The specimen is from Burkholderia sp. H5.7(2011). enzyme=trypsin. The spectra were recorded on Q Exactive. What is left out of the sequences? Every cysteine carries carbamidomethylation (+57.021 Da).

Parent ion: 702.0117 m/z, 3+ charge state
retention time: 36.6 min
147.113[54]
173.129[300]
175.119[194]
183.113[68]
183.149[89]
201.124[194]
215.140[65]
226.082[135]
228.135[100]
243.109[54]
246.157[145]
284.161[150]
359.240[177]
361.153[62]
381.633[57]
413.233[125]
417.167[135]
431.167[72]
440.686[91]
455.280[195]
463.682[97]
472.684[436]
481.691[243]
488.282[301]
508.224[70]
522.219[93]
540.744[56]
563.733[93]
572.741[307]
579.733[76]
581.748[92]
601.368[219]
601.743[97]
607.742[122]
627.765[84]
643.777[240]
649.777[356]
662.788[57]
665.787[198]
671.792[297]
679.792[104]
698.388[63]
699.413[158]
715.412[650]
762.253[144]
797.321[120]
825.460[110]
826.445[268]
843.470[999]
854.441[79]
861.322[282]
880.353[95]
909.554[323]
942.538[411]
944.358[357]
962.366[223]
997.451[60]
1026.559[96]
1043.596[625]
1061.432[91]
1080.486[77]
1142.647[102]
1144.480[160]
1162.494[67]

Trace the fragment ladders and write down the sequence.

The precursor appears at m/z 702.0117 with charge 3+; its neutral mass is 2103.013 Da.

y ladder, read from the C-terminal end, beginning with water plus a proton (19.018):
y1 175.119: +156.101 = R
y2 246.157: +71.038 = A
y3 359.240: +113.083 = L/I
y4 488.282: +129.042 = E
y5 601.368: +113.086 = L/I
y6 715.412: +114.044 = N
y7 843.470: +128.058 = Q
y8 942.538: +99.068 = V
y9 1043.596: +101.058 = T
y10 1142.647: +99.051 = V
From the last y ion up to MH+: 961.37 = a gap (residues unknown)

b series | from N-terminus | start H+ (1.007):
b ion 762.253: +761.246 = a gap (residues unknown)
b ion 861.322: +99.069 = V
b ion 962.366: +101.044 = T
b ion 1061.432: +99.066 = V
b ion 1162.494: +101.062 = T

Partial sequence: [761.246]VTVTVQNLELAR. L = Leu or Ile.

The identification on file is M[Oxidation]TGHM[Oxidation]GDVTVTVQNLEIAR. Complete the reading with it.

761.246: M[Oxidation]TGHM[Oxidation]GD, 761.247 by calculation
Whole peptide: calculated 2103.009 Da, measured 2103.013.

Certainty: confident, 98%
Explained peaks: y7 = 843.470, y6 = 715.412, y9 = 1043.596, b9-H2O^2 = 472.684, y8 = 942.538, b9-H2O = 944.358, b11-H2O^2 = 572.741, y4 = 488.282, internal VT-CO = 173.129, b8 = 861.322, y7-NH3 = 826.445, b9^2 = 481.691, b9 = 962.366, y5 = 601.368, y1 = 175.119, internal VT = 201.124, y3 = 359.240, b11-H2O = 1144.480, y2 = 246.157, b7 = 762.253, y7-H2O^2 = 413.233, b8-CH4SO = 797.321, y7-H2O = 825.460, y10 = 1142.647, internal VQ = 228.135, y9-NH3 = 1026.559, b10-H2O^2 = 522.219, b11^2 = 581.748, b10 = 1061.432, b8^2 = 431.167, internal VT-H2O = 183.113, b11 = 1162.494, y6-NH3 = 698.388, b7^2 = 381.633, internal QN = 243.109